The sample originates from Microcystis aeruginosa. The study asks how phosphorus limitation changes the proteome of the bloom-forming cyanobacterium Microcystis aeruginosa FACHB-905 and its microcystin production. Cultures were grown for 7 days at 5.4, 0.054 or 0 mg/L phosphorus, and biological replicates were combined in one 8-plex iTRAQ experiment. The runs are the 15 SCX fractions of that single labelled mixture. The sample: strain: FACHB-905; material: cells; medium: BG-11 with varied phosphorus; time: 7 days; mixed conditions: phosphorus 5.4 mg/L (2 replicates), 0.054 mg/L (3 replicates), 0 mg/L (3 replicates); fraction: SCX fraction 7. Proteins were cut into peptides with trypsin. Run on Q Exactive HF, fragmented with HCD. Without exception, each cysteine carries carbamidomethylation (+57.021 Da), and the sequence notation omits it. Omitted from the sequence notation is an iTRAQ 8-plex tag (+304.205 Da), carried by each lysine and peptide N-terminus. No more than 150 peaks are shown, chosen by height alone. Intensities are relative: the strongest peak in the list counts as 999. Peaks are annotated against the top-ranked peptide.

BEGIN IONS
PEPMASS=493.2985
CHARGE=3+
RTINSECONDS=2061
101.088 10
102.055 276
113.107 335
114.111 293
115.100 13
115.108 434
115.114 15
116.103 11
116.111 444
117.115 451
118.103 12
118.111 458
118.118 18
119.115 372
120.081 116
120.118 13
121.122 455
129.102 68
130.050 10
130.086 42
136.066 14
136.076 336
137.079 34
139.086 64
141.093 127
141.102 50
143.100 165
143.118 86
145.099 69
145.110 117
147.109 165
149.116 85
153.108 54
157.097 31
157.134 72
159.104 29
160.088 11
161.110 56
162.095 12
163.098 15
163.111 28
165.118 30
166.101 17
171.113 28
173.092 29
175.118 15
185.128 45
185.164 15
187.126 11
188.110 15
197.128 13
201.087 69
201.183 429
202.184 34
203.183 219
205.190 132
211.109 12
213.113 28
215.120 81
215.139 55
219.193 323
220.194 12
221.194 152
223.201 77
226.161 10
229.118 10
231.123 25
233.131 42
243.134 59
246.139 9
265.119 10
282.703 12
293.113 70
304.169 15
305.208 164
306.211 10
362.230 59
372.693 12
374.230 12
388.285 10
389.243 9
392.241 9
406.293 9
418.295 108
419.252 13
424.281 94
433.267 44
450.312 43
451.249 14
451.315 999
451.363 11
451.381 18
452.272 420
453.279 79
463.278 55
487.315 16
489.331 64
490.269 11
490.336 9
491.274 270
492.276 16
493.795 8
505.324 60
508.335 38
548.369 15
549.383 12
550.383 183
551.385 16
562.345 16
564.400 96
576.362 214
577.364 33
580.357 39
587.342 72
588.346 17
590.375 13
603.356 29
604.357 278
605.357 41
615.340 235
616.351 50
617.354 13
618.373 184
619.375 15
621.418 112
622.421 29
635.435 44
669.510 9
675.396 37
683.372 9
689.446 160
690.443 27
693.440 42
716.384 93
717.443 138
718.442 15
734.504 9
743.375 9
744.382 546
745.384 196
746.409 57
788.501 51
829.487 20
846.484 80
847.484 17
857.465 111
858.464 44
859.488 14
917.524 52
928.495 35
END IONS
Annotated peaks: y1+ (451.315), y1++ (226.161), y2+ (550.383), y3+ (621.418), y4+ (734.504), b2+ (615.340), b3+ (744.382), b4+ (857.465), b5+ (928.495), a1+ (424.281), a2+ (587.342), a3+ (716.384), immonium E (102.055), immonium Y (136.076), tag ion (305.208), reporter ion (113.107), reporter ion (114.111), reporter ion (115.108), reporter ion (115.114), reporter ion (116.103), reporter ion (116.111), reporter ion (117.115), reporter ion (118.103), reporter ion (118.111), reporter ion (118.118), reporter ion (119.115), reporter ion (120.118), reporter ion (121.122), immonium Y isotope (137.079), tag ion isotope (306.211), y2+ isotope (551.385), a2+ isotope (588.346), y3+ isotope (622.421), b3+ isotope (745.384), b4+ isotope (858.464)
Peptide matches:
#1 FYELAVK | fairly high
Modifications: only the fixed ones
Calculated monoisotopic mass: 1476.8802 Da
Bond coverage: 5 of 6
From protein: Creatininase (MAE_52630, B0JY47)
Precursor neutral mass: 1476.874 Da
Residues the ladder does not order: F1-Y2